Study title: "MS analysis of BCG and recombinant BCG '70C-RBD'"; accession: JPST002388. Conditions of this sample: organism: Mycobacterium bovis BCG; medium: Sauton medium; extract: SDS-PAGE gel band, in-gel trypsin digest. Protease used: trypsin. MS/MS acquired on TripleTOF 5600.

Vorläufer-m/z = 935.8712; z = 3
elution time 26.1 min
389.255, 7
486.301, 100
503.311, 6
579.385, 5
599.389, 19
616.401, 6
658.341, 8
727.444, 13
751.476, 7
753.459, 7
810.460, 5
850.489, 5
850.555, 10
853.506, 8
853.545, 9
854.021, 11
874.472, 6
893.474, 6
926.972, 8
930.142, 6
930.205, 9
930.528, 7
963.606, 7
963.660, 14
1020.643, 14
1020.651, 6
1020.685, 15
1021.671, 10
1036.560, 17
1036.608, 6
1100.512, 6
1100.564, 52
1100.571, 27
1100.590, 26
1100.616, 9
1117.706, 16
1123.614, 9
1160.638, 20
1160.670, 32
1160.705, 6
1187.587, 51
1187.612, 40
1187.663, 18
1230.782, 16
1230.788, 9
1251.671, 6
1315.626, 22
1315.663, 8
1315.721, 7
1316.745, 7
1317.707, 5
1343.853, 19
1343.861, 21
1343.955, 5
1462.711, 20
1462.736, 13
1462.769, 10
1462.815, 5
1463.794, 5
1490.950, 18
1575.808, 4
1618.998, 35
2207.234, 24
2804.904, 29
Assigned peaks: 389.255 [y3], 486.301 [y4], 599.389 [y5], 727.444 [y7], 874.472 [y8], 1100.571 [y10], 1187.612 [y11], 1315.663 [y12], 658.341 [y12^2], 1462.736 [y13], 1575.808 [y14], 893.474 [y16^2], 579.385 [b5], 751.476 [b7], 850.555 [b8], 963.660 [b9], 1020.651 [b10], 1117.706 [b11], 1230.788 [b12], 1343.861 [b13], 1490.950 [b14], 1618.998 [b15], 853.506 [b16^2], 2207.234 [b21], 1160.670 [b22^2], 1123.614 [y11-CH4SO], 1251.671 [y12-CH4SO], 930.205 [prec-NH3^3], 854.021 [b16^2 13C], 930.528 [prec-NH3^3 13C]
Interpretation: LIRPVATVLGPLLFQSPEM(ox)GALPTLR
Probability: 99%
Competing matches: none
Formula: C129H217N33O34S | Calculated mass: 2804.5986 Da | Precursor error: -2.4 ppm | Bond coverage: 16 of 25 | Stretches of unproven order: L1-V5, A6-T7, P17-E18, G20-A21, T24-R26